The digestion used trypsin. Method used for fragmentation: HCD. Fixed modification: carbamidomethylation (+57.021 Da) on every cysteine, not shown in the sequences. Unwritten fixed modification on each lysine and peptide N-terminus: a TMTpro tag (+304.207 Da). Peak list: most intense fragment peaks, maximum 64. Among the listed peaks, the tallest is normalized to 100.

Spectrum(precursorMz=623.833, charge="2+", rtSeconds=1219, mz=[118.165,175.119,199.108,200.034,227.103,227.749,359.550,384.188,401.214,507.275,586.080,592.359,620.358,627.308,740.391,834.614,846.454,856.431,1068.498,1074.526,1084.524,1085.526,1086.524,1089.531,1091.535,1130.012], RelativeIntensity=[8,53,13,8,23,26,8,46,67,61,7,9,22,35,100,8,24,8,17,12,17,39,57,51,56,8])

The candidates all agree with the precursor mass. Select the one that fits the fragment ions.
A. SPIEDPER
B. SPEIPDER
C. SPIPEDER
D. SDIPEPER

D = SDIPEPER. How many b and y ions does each candidate match? 3 for A, 1 for B, 1 for C and 7 for D.

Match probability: 95%
Peak labels:
ion	m/z
y1	175.12
y3	401.21
y5	627.31
y6	740.39
b2	507.28
b3	620.36
b5	846.45
y3-NH3	384.19
a3	592.36
internal-PE-CO	199.11
internal-PE	227.10